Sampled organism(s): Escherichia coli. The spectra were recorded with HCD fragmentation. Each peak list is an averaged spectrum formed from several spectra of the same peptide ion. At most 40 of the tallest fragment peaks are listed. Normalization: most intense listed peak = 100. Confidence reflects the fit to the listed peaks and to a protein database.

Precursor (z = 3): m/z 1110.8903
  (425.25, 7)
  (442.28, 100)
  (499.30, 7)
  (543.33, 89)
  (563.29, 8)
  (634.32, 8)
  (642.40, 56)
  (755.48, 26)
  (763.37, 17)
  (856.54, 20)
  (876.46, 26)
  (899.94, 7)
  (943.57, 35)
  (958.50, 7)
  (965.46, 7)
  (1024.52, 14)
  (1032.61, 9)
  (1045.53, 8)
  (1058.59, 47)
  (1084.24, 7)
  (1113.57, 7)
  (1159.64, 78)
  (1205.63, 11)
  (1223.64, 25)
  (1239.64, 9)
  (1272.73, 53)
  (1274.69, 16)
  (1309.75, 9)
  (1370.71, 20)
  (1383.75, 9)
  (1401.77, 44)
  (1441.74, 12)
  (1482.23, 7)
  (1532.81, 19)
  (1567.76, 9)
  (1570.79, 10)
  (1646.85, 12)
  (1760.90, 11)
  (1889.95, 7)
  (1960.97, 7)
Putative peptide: SPYSKAEIFSLFAENNMELTDSTIVTPGLR
Probability correct: 99%
Modified residues: none; Chemical formula: C148H232N36O49S; Share of listed intensity explained: 89%; Bond coverage: 20 of 29
Ions assigned:
* 442.28 = y4
* 543.33 = y5
* 1159.64 = y11
* 642.40 = y6
* 1272.73 = y12
* 1058.59 = y10
* 1401.77 = y13
* 943.57 = y9
* 876.46 = b8
* 755.48 = y7
* 1223.64 = b11
* 1370.71 = b12
* 856.54 = y8
* 1532.81 = y14
* 763.37 = b7
* 1646.85 = y15
* 1441.74 = b13
* 1760.90 = y16
* 1205.63 = b11-H2O
* 1570.79 = b14
* 1383.75 = y13-H2O
* 634.32 = b6
* 563.29 = b5
* 1045.53 = y19-H2O 2+
* 425.25 = y4-NH3
* 899.94 = b16 2+
* 965.46 = b17 2+
* 1889.95 = y17
* 1960.97 = y18